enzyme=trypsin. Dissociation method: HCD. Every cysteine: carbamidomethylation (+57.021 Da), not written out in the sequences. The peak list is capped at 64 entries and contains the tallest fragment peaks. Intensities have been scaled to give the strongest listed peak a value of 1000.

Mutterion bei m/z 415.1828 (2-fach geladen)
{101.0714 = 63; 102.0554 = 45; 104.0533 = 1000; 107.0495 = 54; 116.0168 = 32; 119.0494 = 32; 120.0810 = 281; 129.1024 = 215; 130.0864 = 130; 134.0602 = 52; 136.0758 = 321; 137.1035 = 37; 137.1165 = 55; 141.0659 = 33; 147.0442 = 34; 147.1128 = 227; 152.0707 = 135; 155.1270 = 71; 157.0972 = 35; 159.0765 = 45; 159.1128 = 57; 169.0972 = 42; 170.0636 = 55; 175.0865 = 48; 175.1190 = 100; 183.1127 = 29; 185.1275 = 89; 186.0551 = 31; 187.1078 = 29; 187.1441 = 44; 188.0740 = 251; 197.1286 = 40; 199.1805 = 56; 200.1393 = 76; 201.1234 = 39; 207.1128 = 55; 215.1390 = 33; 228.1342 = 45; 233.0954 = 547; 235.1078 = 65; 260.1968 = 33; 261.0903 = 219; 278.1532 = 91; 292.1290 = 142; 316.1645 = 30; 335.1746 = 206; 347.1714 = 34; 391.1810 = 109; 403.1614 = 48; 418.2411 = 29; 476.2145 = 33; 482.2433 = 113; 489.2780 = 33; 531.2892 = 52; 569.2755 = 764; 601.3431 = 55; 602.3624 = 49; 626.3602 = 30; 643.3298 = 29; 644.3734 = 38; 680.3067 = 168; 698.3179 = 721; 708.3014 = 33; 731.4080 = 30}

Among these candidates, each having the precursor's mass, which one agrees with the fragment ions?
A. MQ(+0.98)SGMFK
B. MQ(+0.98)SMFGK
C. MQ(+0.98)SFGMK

MQ(+0.98)SFGMK, listed as C.

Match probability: 99%
What each peak is: immonium M 104.05 | immonium F 120.08 | y1-H2O 129.10 | y1-NH3 130.09 | y1 147.11 | int. SF-CO 207.11 | a2 233.10 | int. SF 235.11 | b2 261.09 | y2 278.15 | int. SFG 292.13 | y3 335.17 | y4 482.24 | y5 569.28 | y6-H2O 680.31 | y6 698.32